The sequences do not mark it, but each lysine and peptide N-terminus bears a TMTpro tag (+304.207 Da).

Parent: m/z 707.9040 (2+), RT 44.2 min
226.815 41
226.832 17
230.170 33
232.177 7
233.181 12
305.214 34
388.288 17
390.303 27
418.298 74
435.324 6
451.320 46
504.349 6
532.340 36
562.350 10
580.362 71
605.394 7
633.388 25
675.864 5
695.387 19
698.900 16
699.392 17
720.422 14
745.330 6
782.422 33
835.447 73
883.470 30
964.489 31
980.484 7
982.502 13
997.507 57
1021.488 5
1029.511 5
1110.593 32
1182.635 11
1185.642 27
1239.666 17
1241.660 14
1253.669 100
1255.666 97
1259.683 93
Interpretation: LNTSDEK, 99%
Mods: only the fixed ones
Molecular formula: C48[13C]14H105N11[15N]4O21
Calculated monoisotopic mass: 1413.7961 Da
Precursor mass error: -1.8 ppm
Intensity explained: 53%
Bonds covered: 6 of 6
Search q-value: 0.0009
Source protein: Uncharacterized protein (Bd0746, Q6MPU5)
Location: 44-50
Protein's organism: Bdellovibrio bacteriovorus
Measured neutral mass: 1413.793 Da
Stretches of unproven order: none
Marked peaks:
ion	m/z
intact tag	305.214
a1	390.303
b1	418.298
y1	451.320
a2	504.349
b2	532.340
y2-H2O	562.350
y2	580.362
a3	605.394
b3	633.388
y3	695.387
prec-H2O 2+	698.900
prec-NH3 2+	699.392
b4	720.422
y4	782.422
b5	835.447
y5	883.470
b6	964.489
y6-NH3	980.484
y6	997.507

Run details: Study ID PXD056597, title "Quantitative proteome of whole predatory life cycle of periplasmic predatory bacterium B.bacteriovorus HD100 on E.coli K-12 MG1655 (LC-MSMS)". Sample organism: Bdellovibrio bacteriovorus HD100. Sample conditions: strain: HD100 and K-12 MG1655; material: cell pellet; genotype: wild type; medium: Ca/HEPES buffer. The digestion used trypsin. The instrument in this experiment was Orbitrap Fusion Lumos.